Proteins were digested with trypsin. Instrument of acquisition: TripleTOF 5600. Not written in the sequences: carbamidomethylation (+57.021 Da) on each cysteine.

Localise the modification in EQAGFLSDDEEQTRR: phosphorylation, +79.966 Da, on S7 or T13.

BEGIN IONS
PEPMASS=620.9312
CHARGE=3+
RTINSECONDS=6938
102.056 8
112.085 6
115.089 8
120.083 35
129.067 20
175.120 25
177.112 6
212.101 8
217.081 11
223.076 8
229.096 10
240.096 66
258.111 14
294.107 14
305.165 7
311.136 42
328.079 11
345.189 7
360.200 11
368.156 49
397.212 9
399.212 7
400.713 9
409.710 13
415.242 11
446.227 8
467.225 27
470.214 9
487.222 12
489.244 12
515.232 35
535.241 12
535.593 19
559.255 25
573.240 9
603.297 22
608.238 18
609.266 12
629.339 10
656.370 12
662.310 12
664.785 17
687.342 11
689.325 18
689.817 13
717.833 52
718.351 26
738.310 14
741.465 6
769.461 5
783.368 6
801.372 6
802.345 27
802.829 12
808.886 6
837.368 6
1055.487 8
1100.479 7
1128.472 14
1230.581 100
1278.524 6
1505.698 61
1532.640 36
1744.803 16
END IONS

S7 is the site: EQAGFLS[Phospho]DDEEQTRR. The ions y5++ at 345.189, y6++ at 409.710 and y7++ at 467.225 fit S7 and not T13.

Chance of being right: 99%
Fragment annotation:
y1: 175.120
y5++: 345.189
y6++: 409.710
y7++: 467.225
y9++: 608.238
y10++: 664.785
y11++: 738.310
y12: 1532.640
y13++: 802.345
b2: 258.111
y3-NH3: 415.242
y9-H3PO4++: 559.255
y10-H3PO4: 1230.581
y11-H3PO4++: 689.325
y12-H3PO4++: 717.833
y13-H3PO4: 1505.698
b2-H2O: 240.096
b3-H2O: 311.136
b4-H2O: 368.156
b5-H2O: 515.232
a1: 102.056
internal-AG: 129.067
Imm-F: 120.083